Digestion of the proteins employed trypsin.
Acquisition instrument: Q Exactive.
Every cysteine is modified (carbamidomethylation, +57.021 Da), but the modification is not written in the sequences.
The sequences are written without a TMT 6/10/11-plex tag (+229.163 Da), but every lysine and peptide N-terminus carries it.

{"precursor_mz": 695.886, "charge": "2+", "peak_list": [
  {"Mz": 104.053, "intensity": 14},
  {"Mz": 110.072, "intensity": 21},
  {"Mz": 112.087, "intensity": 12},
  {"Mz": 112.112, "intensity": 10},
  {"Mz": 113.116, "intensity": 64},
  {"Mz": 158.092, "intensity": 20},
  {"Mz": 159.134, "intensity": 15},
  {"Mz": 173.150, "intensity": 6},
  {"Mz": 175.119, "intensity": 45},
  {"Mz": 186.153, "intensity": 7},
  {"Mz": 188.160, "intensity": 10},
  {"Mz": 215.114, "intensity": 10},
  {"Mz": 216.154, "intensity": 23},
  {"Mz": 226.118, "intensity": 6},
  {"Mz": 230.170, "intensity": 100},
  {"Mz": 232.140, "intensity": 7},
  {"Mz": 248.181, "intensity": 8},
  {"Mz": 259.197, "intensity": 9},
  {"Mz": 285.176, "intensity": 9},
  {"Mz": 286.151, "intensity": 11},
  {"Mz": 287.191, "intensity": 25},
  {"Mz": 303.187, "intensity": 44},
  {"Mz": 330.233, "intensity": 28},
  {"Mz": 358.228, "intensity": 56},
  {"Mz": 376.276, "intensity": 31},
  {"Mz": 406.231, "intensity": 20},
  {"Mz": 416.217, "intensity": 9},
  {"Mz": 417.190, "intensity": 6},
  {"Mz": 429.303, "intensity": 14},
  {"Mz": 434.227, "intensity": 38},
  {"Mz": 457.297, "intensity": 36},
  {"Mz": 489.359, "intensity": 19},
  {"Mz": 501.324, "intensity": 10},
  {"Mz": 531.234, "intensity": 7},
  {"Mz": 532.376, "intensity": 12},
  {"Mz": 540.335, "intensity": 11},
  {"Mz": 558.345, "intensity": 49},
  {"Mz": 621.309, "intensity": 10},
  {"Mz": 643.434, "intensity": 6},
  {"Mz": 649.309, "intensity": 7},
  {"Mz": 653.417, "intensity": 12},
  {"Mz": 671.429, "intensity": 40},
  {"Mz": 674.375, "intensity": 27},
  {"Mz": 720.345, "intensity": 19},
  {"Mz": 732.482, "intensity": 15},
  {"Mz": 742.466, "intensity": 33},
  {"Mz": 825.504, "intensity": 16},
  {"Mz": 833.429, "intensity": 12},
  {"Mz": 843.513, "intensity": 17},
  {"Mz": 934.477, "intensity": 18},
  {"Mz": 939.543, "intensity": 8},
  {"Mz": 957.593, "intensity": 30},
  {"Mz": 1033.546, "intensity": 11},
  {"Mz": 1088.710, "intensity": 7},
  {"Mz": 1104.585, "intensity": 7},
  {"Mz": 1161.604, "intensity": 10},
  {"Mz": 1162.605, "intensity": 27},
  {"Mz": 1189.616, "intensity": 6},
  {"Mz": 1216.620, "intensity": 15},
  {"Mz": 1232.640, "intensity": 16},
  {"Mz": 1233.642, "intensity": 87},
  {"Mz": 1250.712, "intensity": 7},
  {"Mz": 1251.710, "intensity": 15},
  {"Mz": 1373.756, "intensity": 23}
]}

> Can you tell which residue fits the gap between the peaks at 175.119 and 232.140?
Subtraction gives 57.021, which matches the residue mass of glycine (G) (57.021).

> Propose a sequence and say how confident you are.
GAVTIATNMAGR
Confidence in the match: 99%

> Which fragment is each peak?
y1+ = 175.119; y2+ = 232.140; y6+ = 649.309; y7+ = 720.345; y8+ = 833.429; y9+ = 934.477; y10+ = 1033.546; y11+ = 1104.585; b1+ = 287.191; b2+ = 358.228; b3+ = 457.297; b4+ = 558.345; b5+ = 671.429; b6+ = 742.466; b7+ = 843.513; y1-NH3+ = 158.092; y2-NH3+ = 215.114; y3-NH3+ = 286.151; y4-NH3+ = 417.190; y5-NH3+ = 531.234; b4-H2O+ = 540.335; b5-H2O+ = 653.417; b7-H2O+ = 825.504; b8-H2O+ = 939.543; a1+ = 259.197; a2+ = 330.233; a3+ = 429.303; a5+ = 643.434; imm(M) = 104.053; imm(R-NH3) = 112.087; whole tag = 230.170

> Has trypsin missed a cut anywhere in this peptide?
None were missed.

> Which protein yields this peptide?
Protein translocase subunit SecA 1 (secA1, Q99VM2), residues 484 to 495.

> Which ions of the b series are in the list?
b1, b2, b3, b4, b5, b6 and b7.

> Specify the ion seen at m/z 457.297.
Ion: b3+. m/z: 457.297. Corresponds to the first 3 residues (GAV), charge 1+.